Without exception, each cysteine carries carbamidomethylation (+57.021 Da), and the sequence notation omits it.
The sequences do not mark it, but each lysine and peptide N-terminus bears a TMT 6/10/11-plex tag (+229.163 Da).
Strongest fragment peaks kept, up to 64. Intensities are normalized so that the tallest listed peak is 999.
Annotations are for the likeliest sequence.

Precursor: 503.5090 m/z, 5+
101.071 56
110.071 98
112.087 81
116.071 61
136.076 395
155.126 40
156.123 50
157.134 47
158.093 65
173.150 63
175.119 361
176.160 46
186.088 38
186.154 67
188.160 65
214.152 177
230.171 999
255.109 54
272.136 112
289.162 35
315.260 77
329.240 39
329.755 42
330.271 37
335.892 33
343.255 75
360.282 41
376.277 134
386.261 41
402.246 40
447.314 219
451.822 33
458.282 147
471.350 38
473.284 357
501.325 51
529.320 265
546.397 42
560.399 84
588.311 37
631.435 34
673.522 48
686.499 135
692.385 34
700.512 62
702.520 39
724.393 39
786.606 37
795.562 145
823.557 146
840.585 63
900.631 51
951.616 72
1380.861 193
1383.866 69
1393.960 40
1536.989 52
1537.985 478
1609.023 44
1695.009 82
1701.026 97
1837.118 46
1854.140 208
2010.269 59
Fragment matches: [(175.119, "y(1)+ +R"), (402.246, "y(3)+ +NI"), (501.325, "y(6)++ +LKE"), (329.240, "b(1)+ +V"), (686.499, "b(2)+ +K"), (823.557, "b(3)+ +H"), (951.616, "b(4)+ +Q"), (158.093, "y(1)-NH3+"), (795.562, "a(3)+"), (101.071, "immonium Q"), (110.071, "immonium H"), (112.087, "immonium R-NH3"), (136.076, "immonium Y"), (230.171, "tag ion")]
Candidate: VKHQVEYLGLKENIR [98%]
Molecular formula: C106[13C]12H196N27[15N]3O29
Calculated monoisotopic mass: 2512.5098 Da
Precursor error: -0.5 ppm
Explained intensity: 38%
Cleavages seen: 7 of 14

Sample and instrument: Species sampled: Homo sapiens. Conditions of this sample: strain: iPSC line with NKX2-1 GFP and SFTPC tdTomato reporters; material: iPSC-derived alveolar epithelial type 2 cells; genotype: doxycycline-inducible KRAS G12D in AAVS1; extract: whole proteome; tmt mix: doxycycline vs vehicle. Proteins were subjected to digestion with trypsin. Instrument of acquisition: Q Exactive HF-X. The software merged each recognised isotope cluster into one peak at charge 1.